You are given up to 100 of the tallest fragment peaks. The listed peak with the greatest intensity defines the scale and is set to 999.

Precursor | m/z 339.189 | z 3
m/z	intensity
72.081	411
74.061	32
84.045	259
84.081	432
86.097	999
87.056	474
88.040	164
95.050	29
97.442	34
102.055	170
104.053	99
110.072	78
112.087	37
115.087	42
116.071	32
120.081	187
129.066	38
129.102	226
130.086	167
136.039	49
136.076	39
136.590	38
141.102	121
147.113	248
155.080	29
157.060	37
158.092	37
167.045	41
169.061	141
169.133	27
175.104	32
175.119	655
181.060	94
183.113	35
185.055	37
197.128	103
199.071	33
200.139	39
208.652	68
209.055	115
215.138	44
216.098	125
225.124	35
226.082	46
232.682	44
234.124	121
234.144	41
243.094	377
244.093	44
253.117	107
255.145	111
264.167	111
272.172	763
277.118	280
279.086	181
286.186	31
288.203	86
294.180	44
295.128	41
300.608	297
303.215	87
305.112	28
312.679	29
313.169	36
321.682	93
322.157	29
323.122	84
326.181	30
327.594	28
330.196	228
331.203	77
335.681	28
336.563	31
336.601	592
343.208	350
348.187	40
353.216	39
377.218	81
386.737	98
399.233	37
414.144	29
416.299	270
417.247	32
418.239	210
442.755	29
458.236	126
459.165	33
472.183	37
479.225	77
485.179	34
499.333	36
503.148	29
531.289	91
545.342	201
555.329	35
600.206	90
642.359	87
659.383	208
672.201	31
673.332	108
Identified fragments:
y1 +K 147.113
y1(2+) 74.061
y2 +R 303.215
y3 +L 416.299
y3(2+) 208.652
y4 +E 545.342
y5 +N 659.383
y5(2+) 330.196
y6(2+) +L 386.737
b2 +NE 244.093
y1-18 129.102
y1-17 130.086
y2-17 286.186
y3-17(2+) 200.139
y4-18(2+) 264.167
y5-17 642.359
y5-17(2+) 321.682
b2-18 226.082
a1 87.056
a2 216.098
internal ELR 399.233
Imm-E-18 84.045
Imm-K-17 84.081
Imm-L/I 86.097
Imm-E 102.055
Imm-R-17 112.087
Proposed peptides:
- NELNELRK: 99%
Molecular formula: C42H74N14O15; Calculated mass: 1014.5458 Da; Explained intensity: 38%; Cleavages seen: 6 of 7; Protein match: Unconventional myosin-Va (Myo5a, Q99104); Location: 1220-1227; Order not fixed by the main ion series: N1-E2

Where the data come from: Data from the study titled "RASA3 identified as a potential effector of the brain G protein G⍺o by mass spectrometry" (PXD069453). Sample: Mus musculus. Peptides were produced with trypsin as the protease. Spectra were acquired on Q Exactive Plus.